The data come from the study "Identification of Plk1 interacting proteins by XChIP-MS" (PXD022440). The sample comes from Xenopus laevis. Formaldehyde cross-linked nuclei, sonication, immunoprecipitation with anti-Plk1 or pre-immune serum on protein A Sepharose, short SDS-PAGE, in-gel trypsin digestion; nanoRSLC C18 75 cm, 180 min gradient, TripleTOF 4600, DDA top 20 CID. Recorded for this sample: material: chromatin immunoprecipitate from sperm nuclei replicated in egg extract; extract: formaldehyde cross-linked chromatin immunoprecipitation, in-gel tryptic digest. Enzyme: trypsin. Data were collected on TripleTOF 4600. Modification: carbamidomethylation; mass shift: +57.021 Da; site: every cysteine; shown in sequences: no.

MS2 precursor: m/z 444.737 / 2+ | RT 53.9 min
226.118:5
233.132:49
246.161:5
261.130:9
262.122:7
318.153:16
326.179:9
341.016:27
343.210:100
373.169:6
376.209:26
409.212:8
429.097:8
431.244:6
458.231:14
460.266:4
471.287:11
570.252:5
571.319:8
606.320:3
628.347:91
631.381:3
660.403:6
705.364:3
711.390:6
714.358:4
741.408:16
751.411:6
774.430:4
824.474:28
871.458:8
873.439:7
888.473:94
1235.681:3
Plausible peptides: {"M[+15.9949]LGIDPAR": 0.99}
Chemical formula: C37H65N11O12S; Calculated monoisotopic mass: 887.4535 Da; Bond coverage: 6 of 7; Protein: Acetyl-CoA acetyltransferase A, mitochondrial (acat1-a, Q6NU46); Location: 359-366; Residues the ladder does not order: M1-L2
Marked peaks: 246.161 -> y2, 343.210 -> y3, 458.231 -> y4, 571.319 -> y5, 628.347 -> y6, 261.130 -> b2, 318.153 -> b3, 431.244 -> b4, 714.358 -> b7, 326.179 -> y3-NH3, 233.132 -> a2, 888.473 -> prec